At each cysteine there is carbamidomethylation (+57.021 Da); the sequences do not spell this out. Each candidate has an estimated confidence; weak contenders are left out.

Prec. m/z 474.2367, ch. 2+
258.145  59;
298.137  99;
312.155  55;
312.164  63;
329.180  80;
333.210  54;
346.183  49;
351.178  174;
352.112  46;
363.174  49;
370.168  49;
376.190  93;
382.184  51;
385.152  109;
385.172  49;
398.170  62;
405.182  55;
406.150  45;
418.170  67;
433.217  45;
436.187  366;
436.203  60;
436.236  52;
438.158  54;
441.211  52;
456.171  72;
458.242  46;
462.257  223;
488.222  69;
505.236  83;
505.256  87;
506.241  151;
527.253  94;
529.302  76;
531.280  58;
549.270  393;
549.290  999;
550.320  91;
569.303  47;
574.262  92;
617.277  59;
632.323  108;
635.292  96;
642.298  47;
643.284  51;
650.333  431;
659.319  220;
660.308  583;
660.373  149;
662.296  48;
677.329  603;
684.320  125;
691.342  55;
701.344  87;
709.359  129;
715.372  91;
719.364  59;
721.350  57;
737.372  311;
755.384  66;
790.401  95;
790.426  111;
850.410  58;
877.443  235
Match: [-17.0265]-QVSTSESVK (confidence 99%)
Formula: C39H66N10O17
Protein match: Probable succinate dehydrogenase [ubiquinone] flavoprotein subunit, mitochondrial (sdh1, Q9UTJ7)
Protein's organism: Schizosaccharomyces pombe
Measured neutral mass: 946.459 Da
Peak labels: 333.21 (y(3)+ +SVK), 462.26 (y(4)+ +E), 549.29 (y(5)+ +S), 650.33 (y(6)+ +T), 737.37 (y(7)+ +S), 298.14 (b(3)+ +[-17.0265]-QVS), 531.28 (y(5)-H2O+), 632.32 (y(6)-H2O+), 719.36 (y(7)-H2O+)
Likely co-fragmented peptide: ASIQLCEK, charge 2, m/z 474.74; its peaks: 436.19 (y(3)+), 549.27 (y(4)+), 677.33 (y(5)+), 877.44 (y(7)+)

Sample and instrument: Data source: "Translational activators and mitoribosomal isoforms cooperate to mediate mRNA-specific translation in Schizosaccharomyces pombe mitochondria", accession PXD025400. organism=Schizosaccharomyces pombe 927. Sample details: material: mitochondria; extract: anti-cMyc immunoprecipitate. Protein cleavage by trypsin. The data come from timsTOF Pro.